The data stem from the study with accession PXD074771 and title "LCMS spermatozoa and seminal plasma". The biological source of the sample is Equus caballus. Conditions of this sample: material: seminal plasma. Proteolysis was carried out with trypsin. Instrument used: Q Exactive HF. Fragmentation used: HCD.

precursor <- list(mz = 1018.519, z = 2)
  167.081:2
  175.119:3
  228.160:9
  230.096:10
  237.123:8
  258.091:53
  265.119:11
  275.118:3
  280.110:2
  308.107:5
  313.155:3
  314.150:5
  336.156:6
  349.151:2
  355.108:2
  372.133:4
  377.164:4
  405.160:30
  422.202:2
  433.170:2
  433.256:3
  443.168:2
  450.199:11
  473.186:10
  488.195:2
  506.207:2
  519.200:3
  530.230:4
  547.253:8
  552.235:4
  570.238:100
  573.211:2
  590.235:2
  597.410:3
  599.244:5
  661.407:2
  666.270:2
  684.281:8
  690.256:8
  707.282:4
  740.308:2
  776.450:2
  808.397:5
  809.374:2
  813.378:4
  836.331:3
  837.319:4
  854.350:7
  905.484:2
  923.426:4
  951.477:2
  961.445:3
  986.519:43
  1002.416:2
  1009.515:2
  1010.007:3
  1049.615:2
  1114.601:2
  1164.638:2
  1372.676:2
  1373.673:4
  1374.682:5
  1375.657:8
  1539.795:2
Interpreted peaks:
| m/z | ion |
|---|---|
| 175.119 | y1 |
| 433.256 | b3 |
| 597.410 | y5-CH4SO |
| 661.407 | y5 |
| 808.397 | b6 |
| 809.374 | b13-H2O^2 |
| 923.426 | b7 |
| 986.519 | precursor-CH4SO^2 |
| 1009.515 | precursor-H2O^2 |
| 1010.007 | precursor-NH3^2 |
| 1049.615 | y9-CH4SO |
| 1164.638 | y10-CH4SO |
Candidates:
1) YLRPYDDISHDLM(+15.99)LLR [90%]
PTMs: oxidation on M13 | Calculated mass: 2035.0197 Da | Explained intensity: 16% | Cleavages seen: 5 of 15 | Protein: Kallikrein-1E2 (KLK1E2, Q6H321) | Location: 110-125 | Taxon: Equus caballus | Residues the ladder does not order: Y1-R3, P4-D6, I8-D11, L12-L15